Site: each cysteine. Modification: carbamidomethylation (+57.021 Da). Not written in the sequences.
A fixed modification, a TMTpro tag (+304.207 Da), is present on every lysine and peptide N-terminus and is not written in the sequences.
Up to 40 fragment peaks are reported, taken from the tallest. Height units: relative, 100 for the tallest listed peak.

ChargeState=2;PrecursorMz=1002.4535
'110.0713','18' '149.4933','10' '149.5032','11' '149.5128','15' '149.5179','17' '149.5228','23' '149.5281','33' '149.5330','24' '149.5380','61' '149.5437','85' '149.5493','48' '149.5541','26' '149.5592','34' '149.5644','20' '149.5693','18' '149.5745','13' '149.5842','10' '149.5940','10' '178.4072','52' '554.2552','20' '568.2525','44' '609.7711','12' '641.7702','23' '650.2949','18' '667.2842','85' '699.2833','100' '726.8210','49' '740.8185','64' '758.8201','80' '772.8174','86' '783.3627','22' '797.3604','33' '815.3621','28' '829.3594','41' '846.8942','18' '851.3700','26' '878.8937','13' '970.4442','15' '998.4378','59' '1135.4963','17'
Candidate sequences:
- DDDSNFHM(ox)DFIVAAS: 0.99
Mods: oxidation on M8 | Theoretical neutral mass: 2002.8903 Da | Share of listed intensity explained: 33% | Bond coverage: 9 of 14 | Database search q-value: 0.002 | Species: Homo sapiens | Precursor neutral mass: 2002.892 Da | Peptide ends: one end was not made by the enzyme | Residues whose order the peaks leave open: D1-D3, S4-N5, A13-S15
Assignments: 650.29 -> b3; 851.37 -> b5; 998.44 -> b6; 1135.50 -> b7; 568.25 -> b7^2+; 641.77 -> b8^2+; 699.28 -> b9^2+; 772.82 -> b10^2+; 829.36 -> b11^2+; 878.89 -> b12^2+; 970.44 -> a6; 110.07 -> imm(H)

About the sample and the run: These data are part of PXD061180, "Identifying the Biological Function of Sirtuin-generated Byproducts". The material is from Homo sapiens. The sample: strain: HCT116; material: cell lysate; extract: soluble fraction after 48-58 °C heat gradient; multiplexed treatments: water control, O-acetyl-ADP-ribose, ADP-ribose, nicotinamide, NAD, AMP (1 mM each). The enzyme used for digestion was trypsin. The mass spectrometer used was Orbitrap Fusion Lumos, with HCD as the fragmentation method.